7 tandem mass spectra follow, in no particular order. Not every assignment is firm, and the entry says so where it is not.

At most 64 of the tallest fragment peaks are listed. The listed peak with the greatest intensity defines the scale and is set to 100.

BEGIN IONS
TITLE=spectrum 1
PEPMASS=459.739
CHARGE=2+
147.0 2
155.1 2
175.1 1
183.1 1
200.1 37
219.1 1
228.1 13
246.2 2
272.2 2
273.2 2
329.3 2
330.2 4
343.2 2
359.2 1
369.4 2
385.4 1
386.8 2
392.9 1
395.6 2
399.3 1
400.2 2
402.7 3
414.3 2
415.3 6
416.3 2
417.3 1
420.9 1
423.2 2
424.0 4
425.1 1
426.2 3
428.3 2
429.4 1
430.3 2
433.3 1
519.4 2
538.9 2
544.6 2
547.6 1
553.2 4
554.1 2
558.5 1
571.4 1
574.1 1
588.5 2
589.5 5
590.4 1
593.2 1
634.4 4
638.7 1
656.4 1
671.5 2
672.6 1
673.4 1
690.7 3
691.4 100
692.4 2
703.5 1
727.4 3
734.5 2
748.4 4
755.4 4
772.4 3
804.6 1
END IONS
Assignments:
mz,ion
147.0,y1+
246.2,y2+
519.4,y4+
634.4,y5+
691.4,y6+
228.1,b2+
400.2,b4+
772.4,b7+
200.1,a2+
692.4,y6+ 13C
First choice: (+57.02)-GLGDC(+57.02)LVK
ID confidence: leaning

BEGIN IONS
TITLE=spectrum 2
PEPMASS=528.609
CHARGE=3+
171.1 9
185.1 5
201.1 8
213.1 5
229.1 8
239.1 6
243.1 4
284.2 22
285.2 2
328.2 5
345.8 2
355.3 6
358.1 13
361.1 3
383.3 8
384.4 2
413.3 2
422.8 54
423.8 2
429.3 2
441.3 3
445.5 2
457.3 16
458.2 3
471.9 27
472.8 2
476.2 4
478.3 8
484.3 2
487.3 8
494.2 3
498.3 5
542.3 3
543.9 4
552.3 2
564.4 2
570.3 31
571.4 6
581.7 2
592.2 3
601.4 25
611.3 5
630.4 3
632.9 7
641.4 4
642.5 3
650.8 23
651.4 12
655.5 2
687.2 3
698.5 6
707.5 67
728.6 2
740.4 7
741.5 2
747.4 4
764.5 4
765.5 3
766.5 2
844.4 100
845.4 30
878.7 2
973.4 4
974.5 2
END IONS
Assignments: no assignments
First choice: unknown

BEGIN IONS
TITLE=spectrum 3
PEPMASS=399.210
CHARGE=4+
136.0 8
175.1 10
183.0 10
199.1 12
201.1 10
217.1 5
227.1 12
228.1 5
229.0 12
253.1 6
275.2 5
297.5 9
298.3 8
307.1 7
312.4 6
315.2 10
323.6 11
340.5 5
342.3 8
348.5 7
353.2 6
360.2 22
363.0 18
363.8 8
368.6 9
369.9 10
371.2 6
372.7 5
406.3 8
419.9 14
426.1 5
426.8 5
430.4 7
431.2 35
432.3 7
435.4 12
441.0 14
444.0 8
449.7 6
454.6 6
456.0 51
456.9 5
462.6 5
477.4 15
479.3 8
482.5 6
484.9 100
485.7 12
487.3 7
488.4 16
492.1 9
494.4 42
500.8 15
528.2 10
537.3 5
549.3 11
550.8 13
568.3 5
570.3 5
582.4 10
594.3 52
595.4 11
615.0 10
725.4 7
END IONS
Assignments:
mz,ion
175.1,y1+
360.2,y2+
431.2,y3+
594.3,y4+
725.4,y5+
419.9,y6++
477.4,y7++
550.8,y8++
615.0,y9++
456.0,y10+++
229.0,b2+
435.4,b7++
500.8,b8++
582.4,b9++
369.9,b6-H2O++
201.1,a2+
494.4,b4+ or y11+++
136.0,imm. Y
432.3,y3+ 13C
595.4,y4+ 13C
First choice: LDHKFDLMYAK(+57.02)R
ID confidence: leaning

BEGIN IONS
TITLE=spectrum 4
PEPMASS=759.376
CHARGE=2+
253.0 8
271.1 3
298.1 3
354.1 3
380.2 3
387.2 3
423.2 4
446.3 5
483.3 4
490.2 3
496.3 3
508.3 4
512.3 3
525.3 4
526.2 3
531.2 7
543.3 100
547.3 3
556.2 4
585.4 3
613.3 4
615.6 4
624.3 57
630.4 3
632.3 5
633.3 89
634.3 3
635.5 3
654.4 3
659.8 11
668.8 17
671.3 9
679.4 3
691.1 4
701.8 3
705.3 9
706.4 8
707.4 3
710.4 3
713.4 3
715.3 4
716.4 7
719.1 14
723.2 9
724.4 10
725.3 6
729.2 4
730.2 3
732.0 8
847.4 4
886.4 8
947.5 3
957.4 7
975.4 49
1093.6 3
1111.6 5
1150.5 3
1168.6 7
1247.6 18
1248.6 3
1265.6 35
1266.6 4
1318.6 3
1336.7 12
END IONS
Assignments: no assignments
First choice: not identified

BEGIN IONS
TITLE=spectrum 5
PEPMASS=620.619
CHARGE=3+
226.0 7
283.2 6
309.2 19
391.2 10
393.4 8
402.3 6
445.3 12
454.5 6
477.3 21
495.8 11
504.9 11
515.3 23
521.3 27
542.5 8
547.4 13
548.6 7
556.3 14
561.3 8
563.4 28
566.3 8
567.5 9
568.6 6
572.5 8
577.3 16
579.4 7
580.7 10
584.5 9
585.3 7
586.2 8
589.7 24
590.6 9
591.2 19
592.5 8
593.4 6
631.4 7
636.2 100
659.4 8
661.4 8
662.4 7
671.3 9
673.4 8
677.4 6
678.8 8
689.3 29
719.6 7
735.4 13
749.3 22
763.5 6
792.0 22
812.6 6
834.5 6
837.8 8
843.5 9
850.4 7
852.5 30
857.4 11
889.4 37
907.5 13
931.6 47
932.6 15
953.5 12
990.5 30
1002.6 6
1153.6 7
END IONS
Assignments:
mz,ion
521.3,y3+
636.2,y4+
749.3,y5+
850.4,y6+
907.5,y7+
454.5,y7++
504.9,y8++
586.2,y9++
837.8,y14++
689.3,b6+
852.5,b7+
953.5,b8+
477.3,b8++
556.3,b10++
843.5,b14++
889.4,y7-H2O+
445.3,y7-H2O++
990.5,y8-H2O+
495.8,y8-H2O++
1153.6,y9-H2O+
577.3,y9-H2O++
226.0,b2-NH3+
671.3,b6-H2O+
547.4,b10-H2O++
First choice: (+57.02)-KGADIM(+15.99)YTGTLDC(+57.02)WR
ID confidence: tentative
Close rivals: KGAD(+57.02)IM(+15.99)YTGTLDC(+57.02)WR [doubtful]; K(+57.02)GADIM(+15.99)YTGTLDC(+57.02)WR [doubtful]

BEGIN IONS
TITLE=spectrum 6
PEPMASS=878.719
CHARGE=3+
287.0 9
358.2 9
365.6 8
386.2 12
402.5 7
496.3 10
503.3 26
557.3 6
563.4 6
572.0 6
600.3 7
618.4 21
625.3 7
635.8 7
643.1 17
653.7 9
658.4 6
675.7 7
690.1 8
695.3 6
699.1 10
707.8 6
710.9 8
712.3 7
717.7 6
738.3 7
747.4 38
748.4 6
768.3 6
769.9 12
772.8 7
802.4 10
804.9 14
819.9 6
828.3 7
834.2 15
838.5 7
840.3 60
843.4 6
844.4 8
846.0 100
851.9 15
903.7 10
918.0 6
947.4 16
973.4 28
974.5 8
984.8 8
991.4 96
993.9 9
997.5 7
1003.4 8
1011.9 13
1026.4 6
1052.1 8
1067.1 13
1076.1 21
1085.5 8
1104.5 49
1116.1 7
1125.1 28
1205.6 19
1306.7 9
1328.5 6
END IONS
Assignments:
mz,ion
503.3,y4+
618.4,y5+
747.4,y6+
991.4,y8+
1104.5,y9+
1205.6,y10+
1306.7,y11+
653.7,y11++
710.9,y12++
804.9,y14++
635.8,y16+++
707.8,y18+++
1125.1,y19++
802.4,y21+++
287.0,b3+
386.2,b4+
643.1,b6+
365.6,b7++
1026.4,b9+
557.3,b10++
1328.5,b12+
600.3,y5-H2O+
844.4,y7-H2O+
973.4,y8-H2O+
947.4,y17-H3PO4++
1011.9,y18-H3PO4++
1052.1,y18-H2O++
1076.1,y19-H3PO4++
1116.1,y19-H2O++
625.3,b6-H2O+
712.3,b7-H2O+
358.2,a4+
1085.5,a10+
496.3,b5-H2O+ or y8++
846.0,parent-H3PO4+++
748.4,y6+ 13C
974.5,y8-H2O+ 13C
First choice: NDGVKESS(+79.97)ESTNTTIEDEDTKVR
ID confidence: tentative
Close rivals: NDGVKES(+79.97)SESTNTTIEDEDTKVR [tentative]

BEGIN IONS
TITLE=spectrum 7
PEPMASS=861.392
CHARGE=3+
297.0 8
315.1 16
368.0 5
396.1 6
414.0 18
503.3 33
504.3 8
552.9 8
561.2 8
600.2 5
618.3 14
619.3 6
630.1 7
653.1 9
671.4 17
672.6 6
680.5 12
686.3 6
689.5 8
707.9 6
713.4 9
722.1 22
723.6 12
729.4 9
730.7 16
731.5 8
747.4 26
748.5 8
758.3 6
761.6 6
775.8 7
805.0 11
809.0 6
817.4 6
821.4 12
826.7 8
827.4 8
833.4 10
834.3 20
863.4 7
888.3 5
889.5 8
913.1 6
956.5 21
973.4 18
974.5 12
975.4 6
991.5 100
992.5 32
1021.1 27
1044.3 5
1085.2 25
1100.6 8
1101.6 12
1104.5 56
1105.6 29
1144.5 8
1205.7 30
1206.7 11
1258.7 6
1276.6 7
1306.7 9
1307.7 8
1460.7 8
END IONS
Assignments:
mz,ion
503.3,y4+
618.3,y5+
747.4,y6+
991.5,y8+
1104.5,y9+
552.9,y9++
1205.7,y10+
1306.7,y11+
761.6,y13++
805.0,y14++
913.1,y16++
956.5,y17++
1021.1,y18++
1085.2,y19++
723.6,y19+++
775.8,y21+++
315.1,b3+
671.4,b6+
758.3,b7+
1276.6,b12+
689.5,b13++
600.2,y5-H2O+
729.4,y6-H2O+
973.4,y8-H2O+
297.0,b3-H2O+
396.1,b4-H2O+
827.4,b8-H2O+
1044.3,b10-NH3+
1144.5,b11-H2O+
680.5,b13-H2O++
730.7,b14-H2O++
817.4,a8+
504.3,y4+ 13C
619.3,y5+ 13C
748.5,y6+ 13C
992.5,y8+ 13C
1105.6,y9+ 13C
1206.7,y10+ 13C
1307.7,y11+ 13C
First choice: (+27.99)-NDGVKESSESTNTTIEDEDTKVR
ID confidence: fairly confident

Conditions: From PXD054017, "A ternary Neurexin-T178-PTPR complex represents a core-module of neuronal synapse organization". Organisms in this study: Mus musculus and Rattus norvegicus. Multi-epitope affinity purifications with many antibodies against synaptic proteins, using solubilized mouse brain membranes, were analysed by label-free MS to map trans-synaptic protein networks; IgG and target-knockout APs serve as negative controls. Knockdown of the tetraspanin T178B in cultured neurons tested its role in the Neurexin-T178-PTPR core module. Conditions of this sample: material: brain membrane fraction; treatment: affinity purification with anti-NRX1A; method: Orbitrap Elite, CID top10. Digest: trypsin. Fragment tolerance: 0.5 m/z.